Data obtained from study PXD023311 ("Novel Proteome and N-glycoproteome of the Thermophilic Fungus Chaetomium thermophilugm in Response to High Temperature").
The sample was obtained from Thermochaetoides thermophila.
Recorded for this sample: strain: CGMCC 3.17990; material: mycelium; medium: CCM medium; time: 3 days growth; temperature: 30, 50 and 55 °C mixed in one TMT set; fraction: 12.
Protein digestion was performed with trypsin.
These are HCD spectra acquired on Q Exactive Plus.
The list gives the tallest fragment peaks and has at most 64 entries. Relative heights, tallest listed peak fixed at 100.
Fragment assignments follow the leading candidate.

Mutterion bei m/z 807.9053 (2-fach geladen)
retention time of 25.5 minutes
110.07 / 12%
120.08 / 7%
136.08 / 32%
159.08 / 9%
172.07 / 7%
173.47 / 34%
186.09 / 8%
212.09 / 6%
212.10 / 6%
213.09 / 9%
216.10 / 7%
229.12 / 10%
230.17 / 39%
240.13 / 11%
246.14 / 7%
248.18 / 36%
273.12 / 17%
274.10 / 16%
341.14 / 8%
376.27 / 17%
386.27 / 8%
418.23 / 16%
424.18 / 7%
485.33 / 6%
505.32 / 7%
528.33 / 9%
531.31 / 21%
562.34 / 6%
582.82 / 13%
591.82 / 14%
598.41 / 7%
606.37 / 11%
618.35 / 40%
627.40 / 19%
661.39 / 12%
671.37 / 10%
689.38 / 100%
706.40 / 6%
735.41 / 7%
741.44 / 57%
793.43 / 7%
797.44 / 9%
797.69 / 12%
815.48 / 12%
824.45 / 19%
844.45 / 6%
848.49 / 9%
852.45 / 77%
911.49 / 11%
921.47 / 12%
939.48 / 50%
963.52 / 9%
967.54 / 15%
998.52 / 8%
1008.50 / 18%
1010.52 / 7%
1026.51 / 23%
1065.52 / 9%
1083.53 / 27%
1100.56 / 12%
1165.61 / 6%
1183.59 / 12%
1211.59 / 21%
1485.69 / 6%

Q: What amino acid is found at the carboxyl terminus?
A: That is leucine or isoleucine (L/I).

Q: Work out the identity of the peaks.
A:
- y2 +NI, 246.14
- b2 +(+229.16)-GM, 418.23
- b3 +L, 531.31
- b4 +S, 618.35
- b5 +A, 689.38
- b6 +Y, 852.45
- b7 +S, 939.48
- b8 +S, 1026.51
- b9 +G, 1083.53
- b10 +Q, 1211.59
- y2-NH3, 229.12
- b5-H2O, 671.37
- b7-H2O, 921.47
- b8-H2O, 1008.50
- b9-H2O, 1065.52
- a5, 661.39
- a6, 824.45
- a7, 911.49
- a8, 998.52
- a10, 1183.59
- int(SA), 159.08
- int(GN), 172.07
- int(GQ), 186.09
- int(SGQ), 273.12
- immonium Y, 136.08
- cleaved tag, 230.17

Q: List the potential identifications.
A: {"(+229.16)-GMLSAYSSGQTGNI": "99%"}

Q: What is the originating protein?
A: Ribosomal protein L9 domain-containing protein (CTHT_0010280, G0S0J9, Chaetomium thermophilum), residues 290 to 303.

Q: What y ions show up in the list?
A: y2.